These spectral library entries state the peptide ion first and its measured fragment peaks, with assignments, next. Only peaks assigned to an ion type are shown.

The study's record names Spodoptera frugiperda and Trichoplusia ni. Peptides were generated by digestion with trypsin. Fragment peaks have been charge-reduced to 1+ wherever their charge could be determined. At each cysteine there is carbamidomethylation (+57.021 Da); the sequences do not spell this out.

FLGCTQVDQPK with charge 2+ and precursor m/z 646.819
120.081	999	imm. F
129.102	194	y1-H2O
130.087	66	y1-NH3
133.043	62	imm. C(cam)
147.113	127	y1
218.060	58	internal GC
226.119	37	internal QP
226.155	57	y2-H2O
230.113	67	internal TQ
233.165	736	a2
244.095	35	internal DQ
244.166	293	y2
261.159	196	b2
318.181	53	b3
354.214	75	y3-H2O
355.197	124	y3-NH3
372.224	68	y3
444.208	33	internal TQVD
487.251	138	y4
586.321	124	y5
697.353	43	y6-NH3
714.378	72	y6
815.427	144	y7
975.458	43	y8
1032.478	376	y9
Confidence: high

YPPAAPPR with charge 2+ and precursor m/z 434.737
112.087	19	imm. R-NH3
136.076	505	imm. Y
141.102	55	internal PA-CO
158.092	26	y1-NH3
169.097	74	internal PA
175.119	130	y1
195.112	18	internal PP
233.128	198	a2
240.134	37	internal PAA
255.146	21	y2-NH3
261.124	61	b2
272.172	23	y2
337.185	41	internal PPAA
352.198	129	y3-NH3
369.225	94	y3
440.263	84	y4
511.299	121	y5
591.329	26	y6-NH3
608.351	999	y6
705.403	209	y7
Confidence: high